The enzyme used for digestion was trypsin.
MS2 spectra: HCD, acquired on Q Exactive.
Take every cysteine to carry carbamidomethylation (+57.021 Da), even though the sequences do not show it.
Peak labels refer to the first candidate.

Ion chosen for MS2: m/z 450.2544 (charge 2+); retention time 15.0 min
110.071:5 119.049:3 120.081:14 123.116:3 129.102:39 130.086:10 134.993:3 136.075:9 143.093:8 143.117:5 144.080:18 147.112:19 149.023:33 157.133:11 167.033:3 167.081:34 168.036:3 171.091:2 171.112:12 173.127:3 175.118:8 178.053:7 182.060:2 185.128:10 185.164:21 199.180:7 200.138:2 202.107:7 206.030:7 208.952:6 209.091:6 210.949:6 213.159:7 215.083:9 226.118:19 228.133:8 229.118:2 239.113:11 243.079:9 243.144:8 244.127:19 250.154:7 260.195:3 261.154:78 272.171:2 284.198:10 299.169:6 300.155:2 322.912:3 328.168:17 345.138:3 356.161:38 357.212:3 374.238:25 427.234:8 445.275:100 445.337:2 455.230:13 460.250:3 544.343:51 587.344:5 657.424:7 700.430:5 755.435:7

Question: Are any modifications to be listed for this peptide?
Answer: The answer is yes: cyclisation to pyroglutamate on the N-terminus.

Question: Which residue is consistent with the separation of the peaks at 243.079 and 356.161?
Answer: Difference 113.082, in line with leucine or isoleucine (L/I) (residue mass 113.084).

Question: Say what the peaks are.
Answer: 147.112 y1; 261.154 y2; 374.238 y3; 445.275 y4; 544.343 y5; 657.424 y6; 243.079 b2; 356.161 b3; 455.230 b4; 129.102 y1-H2O; 130.086 y1-NH3; 243.144 y2-H2O; 244.127 y2-NH3; 357.212 y3-NH3; 215.083 a2; 328.168 a3; 427.234 a4; 143.117 internal VA-CO; 157.133 internal AI-CO; 171.112 internal VA; 185.128 internal AI; 185.164 internal IV-CO; 200.138 internal IN-CO; 213.159 internal IV; 228.133 internal IN; 299.169 internal AIN

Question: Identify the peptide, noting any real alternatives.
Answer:
* [Gln->pyro-Glu]-QMIVAINK [very high, 99%]

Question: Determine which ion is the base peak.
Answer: At m/z 445.275: y4, corresponding to the last 4 residues (AINK), charge 1+.

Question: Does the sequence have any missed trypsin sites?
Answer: No missed sites.

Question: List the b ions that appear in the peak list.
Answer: b2, b3 and b4.

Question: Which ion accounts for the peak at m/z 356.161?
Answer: That peak, m/z 356.161, is b3: the first 3 residues (QMI), charge 1+.